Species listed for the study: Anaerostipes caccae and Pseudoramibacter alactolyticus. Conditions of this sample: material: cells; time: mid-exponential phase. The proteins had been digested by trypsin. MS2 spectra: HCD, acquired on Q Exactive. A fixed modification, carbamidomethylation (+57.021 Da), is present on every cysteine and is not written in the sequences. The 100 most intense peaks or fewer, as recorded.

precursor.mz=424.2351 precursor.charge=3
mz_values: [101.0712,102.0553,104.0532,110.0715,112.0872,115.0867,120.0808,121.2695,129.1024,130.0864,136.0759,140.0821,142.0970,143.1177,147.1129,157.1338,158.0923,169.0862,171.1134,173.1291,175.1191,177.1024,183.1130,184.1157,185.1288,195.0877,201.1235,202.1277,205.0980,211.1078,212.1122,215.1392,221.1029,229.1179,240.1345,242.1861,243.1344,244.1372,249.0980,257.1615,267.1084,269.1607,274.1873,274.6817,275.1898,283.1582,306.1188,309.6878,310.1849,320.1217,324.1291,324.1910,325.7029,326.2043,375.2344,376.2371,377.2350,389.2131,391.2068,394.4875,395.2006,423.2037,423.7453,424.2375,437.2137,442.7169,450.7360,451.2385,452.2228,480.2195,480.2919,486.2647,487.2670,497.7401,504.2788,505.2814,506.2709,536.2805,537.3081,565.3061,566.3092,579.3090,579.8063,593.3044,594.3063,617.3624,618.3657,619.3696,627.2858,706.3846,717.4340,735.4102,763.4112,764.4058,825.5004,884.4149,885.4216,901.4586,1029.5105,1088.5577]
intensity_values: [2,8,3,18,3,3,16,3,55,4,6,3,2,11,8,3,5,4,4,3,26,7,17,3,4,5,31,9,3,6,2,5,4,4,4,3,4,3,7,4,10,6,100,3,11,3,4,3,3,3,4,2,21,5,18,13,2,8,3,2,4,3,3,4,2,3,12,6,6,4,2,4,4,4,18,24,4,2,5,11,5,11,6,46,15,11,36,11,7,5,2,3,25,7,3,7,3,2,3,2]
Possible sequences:
- LKEHGIGFDVR (99%)
Molecular formula: C57H91N17O16; Backbone bonds with an ion: 10 of 10; Protein match: PTS system mannose-specific EIIAB component (ANACAC_03618, B0MJ13); Location: 296-306; Protein's organism: Anaerostipes caccae; Precursor neutral mass: 1269.683 Da
Fragment annotation:
102.0553 → imm. E
110.0715 → imm. H
112.0872 → imm. R-NH3
120.0808 → imm. F
158.0923 → y1-NH3
175.1191 → y1
242.1861 → b2
257.1615 → y2-NH3
274.1873 → y2
275.1898 → y2 isotope
283.1582 → b5++
306.1188 → internal EHG-H2O
320.1217 → internal GFD
324.1291 → internal EHG
389.2131 → y3
395.2006 → internal KEH
424.2375 → precursor+++
437.2137 → internal EHGI
450.7360 → y8++
451.2385 → y8++ isotope
452.2228 → internal KEHG
536.2805 → y4
565.3061 → b5
566.3092 → b5 isotope
579.3090 → y10++
579.8063 → y10++ isotope
593.3044 → y5
594.3063 → y5 isotope
706.3846 → y6
735.4102 → b7
763.4112 → y7
1029.5105 → y9